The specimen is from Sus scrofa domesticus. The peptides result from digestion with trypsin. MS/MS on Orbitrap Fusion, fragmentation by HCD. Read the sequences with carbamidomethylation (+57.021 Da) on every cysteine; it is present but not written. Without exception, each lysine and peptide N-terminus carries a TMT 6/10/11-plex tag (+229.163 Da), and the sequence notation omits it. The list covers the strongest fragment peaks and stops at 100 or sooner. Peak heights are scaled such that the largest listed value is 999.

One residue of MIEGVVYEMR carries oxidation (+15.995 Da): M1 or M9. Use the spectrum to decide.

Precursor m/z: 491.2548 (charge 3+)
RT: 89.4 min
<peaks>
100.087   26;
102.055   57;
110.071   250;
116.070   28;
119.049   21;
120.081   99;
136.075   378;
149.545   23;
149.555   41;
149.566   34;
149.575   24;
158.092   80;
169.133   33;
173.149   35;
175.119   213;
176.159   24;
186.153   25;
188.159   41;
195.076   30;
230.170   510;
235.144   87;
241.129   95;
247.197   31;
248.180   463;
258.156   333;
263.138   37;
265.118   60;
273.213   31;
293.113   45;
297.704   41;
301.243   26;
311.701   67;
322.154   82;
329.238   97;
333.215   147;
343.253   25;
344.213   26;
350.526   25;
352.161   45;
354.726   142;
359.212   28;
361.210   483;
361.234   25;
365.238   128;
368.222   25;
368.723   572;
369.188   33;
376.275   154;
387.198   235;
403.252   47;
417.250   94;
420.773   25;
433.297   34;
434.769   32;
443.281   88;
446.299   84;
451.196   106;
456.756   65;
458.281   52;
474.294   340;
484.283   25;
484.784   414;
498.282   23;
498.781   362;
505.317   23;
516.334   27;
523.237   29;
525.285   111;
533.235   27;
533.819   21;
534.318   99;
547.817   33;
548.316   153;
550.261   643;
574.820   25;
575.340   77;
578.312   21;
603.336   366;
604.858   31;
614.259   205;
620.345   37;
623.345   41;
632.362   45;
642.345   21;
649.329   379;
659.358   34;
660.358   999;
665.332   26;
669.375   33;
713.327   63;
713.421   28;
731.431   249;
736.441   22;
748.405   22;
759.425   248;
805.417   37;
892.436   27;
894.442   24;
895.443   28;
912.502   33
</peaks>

The modification resides on M9; written in full, MIEGVVYEM(ox)R. Localization to M9 is in line with b_1 at 361.210, b_3 at 603.336 and b_4 at 660.358; localization to M1 is not.

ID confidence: 0.99
Peak identities:
* 175.119 = y_1
* 322.154 = y_2
* 451.196 = y_3
* 614.259 = y_4
* 713.327 = y_5
* 361.210 = b_1
* 474.294 = b_2
* 603.336 = b_3
* 660.358 = b_4
* 759.425 = b_5
* 158.092 = y_1-NH3
* 258.156 = y_2-CH4SO
* 387.198 = y_3-CH4SO
* 550.261 = y_4-CH4SO
* 649.329 = y_5-CH4SO
* 805.417 = y_7-CH4SO
* 642.345 = b_4-H2O
* 333.215 = a_1
* 446.299 = a_2
* 575.340 = a_3
* 632.362 = a_4
* 731.431 = a_5
* 102.055 = imm. E
* 136.075 = imm. Y
* 230.170 = whole tag